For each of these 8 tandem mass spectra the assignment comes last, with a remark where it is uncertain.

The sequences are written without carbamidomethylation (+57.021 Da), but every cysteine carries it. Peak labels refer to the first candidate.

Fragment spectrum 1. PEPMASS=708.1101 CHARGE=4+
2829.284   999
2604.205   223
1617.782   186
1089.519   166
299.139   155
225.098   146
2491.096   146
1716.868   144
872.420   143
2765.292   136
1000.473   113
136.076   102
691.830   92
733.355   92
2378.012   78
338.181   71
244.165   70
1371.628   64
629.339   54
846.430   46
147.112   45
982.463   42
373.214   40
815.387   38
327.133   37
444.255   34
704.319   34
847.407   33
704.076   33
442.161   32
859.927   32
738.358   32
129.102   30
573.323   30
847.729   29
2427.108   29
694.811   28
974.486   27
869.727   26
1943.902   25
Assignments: y3+ at 373.214 | y4+ at 444.255 | y6+ at 629.339 | y8+ at 815.387 | y9+ at 872.420 | y10+ at 1000.473 | b15+ at 1617.782 | b16+ at 1716.868 | y10-H2O+ at 982.463 | imm Y at 136.076
Proposed sequence: AGIPKEEVKEAYMGNVLQGGEGQAPTR
Est. probability: 0.90
PTMs: none
Calculated mass: 2828.4127 Da
Precursor error: -0.5 ppm
Stretches of unproven order: A1-N15, G20-E21, G22-Q23, P25-R27

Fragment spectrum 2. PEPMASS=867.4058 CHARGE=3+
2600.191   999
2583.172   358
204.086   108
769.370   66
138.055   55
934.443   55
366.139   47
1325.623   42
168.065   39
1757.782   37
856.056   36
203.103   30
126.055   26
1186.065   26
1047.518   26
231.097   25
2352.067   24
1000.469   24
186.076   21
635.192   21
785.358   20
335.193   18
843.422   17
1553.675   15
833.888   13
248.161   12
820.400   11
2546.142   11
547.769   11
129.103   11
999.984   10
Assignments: y2+ at 248.161 | y3+ at 335.193 | y7+ at 820.400 | y8+ at 934.443 | y9+ at 1047.518 | y15+ at 1757.782 | y17++ at 999.984 | b2+ at 231.097 | b7+ at 843.422 | b9++ at 547.769 | b13+ at 1553.675 | b14++ at 833.888 | y1-H2O+ at 129.103 | y20-H2O+ at 2352.067 | a2+ at 203.103 | parent+ at 2600.191
Proposed sequence: TEENKIQHNGNCQLNEENLSTK
Est. probability: 0.90
PTMs: only the fixed ones
Calculated mass: 2599.1933 Da
Precursor error: +0.9 ppm
Stretches of unproven order: T1-E2, E3-K5, I6-Q7, H8-N9, G10-Q13, E16-L19, T21-K22

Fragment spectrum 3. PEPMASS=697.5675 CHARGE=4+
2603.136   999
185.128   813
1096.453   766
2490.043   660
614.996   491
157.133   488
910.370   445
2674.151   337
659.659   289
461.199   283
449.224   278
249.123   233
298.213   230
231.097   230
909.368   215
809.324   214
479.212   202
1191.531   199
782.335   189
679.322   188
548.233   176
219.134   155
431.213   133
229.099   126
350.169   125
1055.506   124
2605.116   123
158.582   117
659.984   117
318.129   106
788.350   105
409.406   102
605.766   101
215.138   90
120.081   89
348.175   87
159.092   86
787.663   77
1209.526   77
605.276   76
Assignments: y9+ at 1055.506 | y19+++ at 787.663 | y20+ at 2490.043 | y21+ at 2603.136 | y22+ at 2674.151 | b2+ at 185.128 | b3+ at 298.213 | a2+ at 157.133 | imm F at 120.081 | imm W at 159.092
Proposed sequence: LALEEENHM[Oxidation]GWFCVEDDGNHIKK
Est. probability: 0.60

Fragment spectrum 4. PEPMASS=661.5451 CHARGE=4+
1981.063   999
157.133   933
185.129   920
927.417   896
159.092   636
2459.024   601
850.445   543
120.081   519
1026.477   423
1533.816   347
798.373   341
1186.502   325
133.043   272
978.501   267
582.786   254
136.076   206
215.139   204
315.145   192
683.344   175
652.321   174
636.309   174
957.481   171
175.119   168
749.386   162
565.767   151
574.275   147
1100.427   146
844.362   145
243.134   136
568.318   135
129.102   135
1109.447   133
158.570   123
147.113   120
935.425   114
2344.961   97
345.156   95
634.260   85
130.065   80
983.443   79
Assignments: y1+ at 147.113 | y5+ at 568.318 | y6+ at 683.344 | y7+ at 798.373 | y8+ at 927.417 | y9+ at 1026.477 | y10+ at 1186.502 | y20+ at 2459.024 | b2+ at 185.129 | y1-H2O+ at 129.102 | y18-NH3++ at 1100.427 | a2+ at 157.133 | internal LE-CO at 215.139 | internal LE at 243.134 | imm F at 120.081 | imm C(cam) at 133.043 | imm W at 159.092
Proposed sequence: LALEEENHMGWFCVEDDGNHIK
Est. probability: 0.90
PTMs: only the fixed ones
Calculated mass: 2642.1530 Da
Precursor error: -0.6 ppm
Stretches of unproven order: L1-A2, L3-F12, G18-I21

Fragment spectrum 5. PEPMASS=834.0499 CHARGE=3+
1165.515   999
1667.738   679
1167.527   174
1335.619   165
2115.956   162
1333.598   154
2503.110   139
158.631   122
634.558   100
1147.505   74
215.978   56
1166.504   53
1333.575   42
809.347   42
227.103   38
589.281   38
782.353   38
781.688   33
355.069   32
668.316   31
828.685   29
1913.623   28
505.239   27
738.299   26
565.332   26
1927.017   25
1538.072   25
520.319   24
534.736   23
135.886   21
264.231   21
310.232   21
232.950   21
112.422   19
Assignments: y6+ at 738.299 | y7+ at 809.347 | y10++ at 534.736 | y11+ at 1165.515 | y13+ at 1333.598 | y20+ at 2115.956 | b9++ at 505.239 | b11+ at 1167.527 | b13+ at 1335.619 | b13++ at 668.316 | y11-H2O+ at 1147.505 | internal PE at 227.103
Proposed sequence: ASPEPQRENASPAPGTTAEEAM[Oxidation]SR
Est. probability: 0.90
PTMs: oxidation on M22
Calculated mass: 2499.1296 Da
Precursor error: -0.7 ppm
Stretches of unproven order: A1-E4, P5-N9, A10-S11, P12-A13, G15-T17, E19-R24

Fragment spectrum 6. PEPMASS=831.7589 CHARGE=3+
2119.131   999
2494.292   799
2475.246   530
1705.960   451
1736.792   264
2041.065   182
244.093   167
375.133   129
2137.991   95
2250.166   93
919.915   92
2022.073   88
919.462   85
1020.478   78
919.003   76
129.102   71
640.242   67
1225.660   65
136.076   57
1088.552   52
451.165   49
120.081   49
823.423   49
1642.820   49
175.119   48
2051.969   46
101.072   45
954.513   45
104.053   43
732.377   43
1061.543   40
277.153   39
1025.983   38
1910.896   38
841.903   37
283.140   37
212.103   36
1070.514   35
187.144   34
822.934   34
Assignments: y1+ at 175.119 | y15+ at 1705.960 | y16++ at 919.003 | y17++ at 954.513 | y18+ at 2022.073 | y19+ at 2119.131 | y20+ at 2250.166 | b2+ at 244.093 | b3+ at 375.133 | b6-NH3+ at 640.242 | b19-NH3+ at 2051.969 | a1+ at 101.072 | internal PN at 212.103 | internal PNA at 283.140 | imm M at 104.053
Proposed sequence: QDMPNAMPVSELTDKLGLQHLR
Est. probability: 0.90
PTMs: none
Calculated mass: 2492.2516 Da
Precursor error: +1.3 ppm
Stretches of unproven order: Q1-D2, P8-L21

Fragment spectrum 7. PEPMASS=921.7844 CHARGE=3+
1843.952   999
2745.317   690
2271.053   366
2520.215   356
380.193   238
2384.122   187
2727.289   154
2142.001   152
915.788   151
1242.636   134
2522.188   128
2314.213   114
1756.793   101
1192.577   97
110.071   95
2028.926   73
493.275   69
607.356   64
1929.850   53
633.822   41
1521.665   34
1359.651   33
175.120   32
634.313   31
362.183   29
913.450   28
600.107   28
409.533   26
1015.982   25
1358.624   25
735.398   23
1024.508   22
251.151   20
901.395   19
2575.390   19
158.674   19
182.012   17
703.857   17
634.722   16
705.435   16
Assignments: y1+ at 175.120 | y5+ at 607.356 | y12+ at 1358.624 | y13+ at 1521.665 | y17+ at 1929.850 | y18+ at 2028.926 | y19+ at 2142.001 | y20+ at 2271.053 | y21+ at 2384.122 | y21++ at 1192.577 | b3+ at 380.193 | b4+ at 493.275 | b6+ at 735.398 | b11+ at 1242.636 | b3-H2O+ at 362.183 | parent-H2O+++ at 915.788 | imm H at 110.071
Proposed sequence: ELHIEIVSSPHYSTNGNYDGVLYR
Est. probability: 0.90
PTMs: none
Calculated mass: 2762.3300 Da
Precursor error: +0.5 ppm
Stretches of unproven order: E1-H3, S8-H11, S13-D19, G20-Y23

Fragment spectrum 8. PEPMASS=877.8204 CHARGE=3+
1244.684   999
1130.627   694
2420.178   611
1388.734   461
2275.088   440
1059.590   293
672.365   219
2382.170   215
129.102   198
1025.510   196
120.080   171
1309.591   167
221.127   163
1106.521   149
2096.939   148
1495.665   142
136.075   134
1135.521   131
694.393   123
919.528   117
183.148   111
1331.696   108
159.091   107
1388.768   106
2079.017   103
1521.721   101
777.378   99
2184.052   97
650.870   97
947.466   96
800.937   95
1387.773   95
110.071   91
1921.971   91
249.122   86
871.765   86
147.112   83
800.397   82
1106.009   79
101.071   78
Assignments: y9+ at 919.528 | y12+ at 1244.684 | y13+ at 1331.696 | y14+ at 1388.734 | b11+ at 1059.590 | b12+ at 1130.627 | b14++ at 650.870 | b15+ at 1387.773 | b15++ at 694.393 | b15+ isotope at 1388.768
Proposed sequence: VARPPAAPELGALGSPDLSSLSLAVSR
Est. probability: 0.60

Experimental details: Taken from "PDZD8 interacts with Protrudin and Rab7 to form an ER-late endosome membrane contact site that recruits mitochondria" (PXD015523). This one is from Homo sapiens. The study identifies interaction partners of the ER protein PDZD8 and of Protrudin (ZFYVE27) to characterise an ER–late endosome membrane contact site. Endogenous proteins were immunoprecipitated from crosslinked HCT116 cells with anti-PDZD8 or anti-Protrudin antibodies, or without antibody as control, in three biological replicates each, and analysed by label-free mass spectrometry. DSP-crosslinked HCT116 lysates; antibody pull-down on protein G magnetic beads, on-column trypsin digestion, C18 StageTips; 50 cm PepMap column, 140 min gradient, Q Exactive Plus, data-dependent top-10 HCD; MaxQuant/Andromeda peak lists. The proteins underwent trypsin digestion. Measurements were performed with Q Exactive Plus as the instrument. Multiply charged fragments may be listed at their singly charged m/z, since the data were charge-deconvoluted.